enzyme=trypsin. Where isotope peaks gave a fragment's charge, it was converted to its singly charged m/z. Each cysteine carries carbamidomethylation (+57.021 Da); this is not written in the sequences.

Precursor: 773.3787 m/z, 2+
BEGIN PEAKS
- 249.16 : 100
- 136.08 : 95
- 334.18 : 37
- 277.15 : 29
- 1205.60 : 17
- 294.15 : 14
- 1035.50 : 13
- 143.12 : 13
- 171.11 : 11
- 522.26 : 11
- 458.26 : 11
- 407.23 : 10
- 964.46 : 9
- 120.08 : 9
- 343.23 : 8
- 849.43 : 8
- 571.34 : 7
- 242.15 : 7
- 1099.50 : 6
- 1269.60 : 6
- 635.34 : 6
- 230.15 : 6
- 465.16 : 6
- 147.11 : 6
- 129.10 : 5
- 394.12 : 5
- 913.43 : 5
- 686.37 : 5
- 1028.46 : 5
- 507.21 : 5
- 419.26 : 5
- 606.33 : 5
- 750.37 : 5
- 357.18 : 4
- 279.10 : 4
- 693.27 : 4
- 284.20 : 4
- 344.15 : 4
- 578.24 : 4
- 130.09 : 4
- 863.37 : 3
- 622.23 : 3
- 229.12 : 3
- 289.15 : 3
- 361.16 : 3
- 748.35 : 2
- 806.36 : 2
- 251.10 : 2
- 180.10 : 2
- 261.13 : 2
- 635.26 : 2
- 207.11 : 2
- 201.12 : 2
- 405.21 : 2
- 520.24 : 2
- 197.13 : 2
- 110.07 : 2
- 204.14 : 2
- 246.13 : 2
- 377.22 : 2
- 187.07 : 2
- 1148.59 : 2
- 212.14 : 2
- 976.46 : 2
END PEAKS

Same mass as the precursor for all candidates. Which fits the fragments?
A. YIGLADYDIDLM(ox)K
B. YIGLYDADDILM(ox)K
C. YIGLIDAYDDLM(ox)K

A, namely YIGLADYDIDLM(ox)K. Ion types: b and y; matched: 12 for A, 9 for B and 8 for C.

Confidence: secure, 99%
Ions assigned: 129.10 is y1-H2O, 130.09 is y1-NH3, 136.08 is Imm-Y, 143.12 is int(IG-CO), 147.11 is y1, 171.11 is int(IG), 187.07 is int(AD), 201.12 is int(DI-CO), 229.12 is int(DI), 230.15 is y2-CH4SO, 242.15 is int(GLA), 249.16 is a2, 251.10 is int(DY-CO), 261.13 is int(LM(ox)), 277.15 is b2, 279.10 is int(DY), 284.20 is int(IGL), 294.15 is y2, 334.18 is b3, 343.23 is y3-CH4SO, 344.15 is int(DID), 357.18 is int(GLAD), 394.12 is int(DYD), 407.23 is y3, 458.26 is y4-CH4SO, 465.16 is int(ADYD), 507.21 is int(DYDI), 522.26 is y4, 571.34 is y5-CH4SO, 635.34 is y5, 686.37 is y6-CH4SO, 750.37 is y6, 849.43 is y7-CH4SO, 913.43 is y7, 964.46 is y8-CH4SO, 1028.46 is y8, 1035.50 is y9-CH4SO, 1099.50 is y9, 1148.59 is y10-CH4SO, 1205.60 is y11-CH4SO, 1269.60 is y11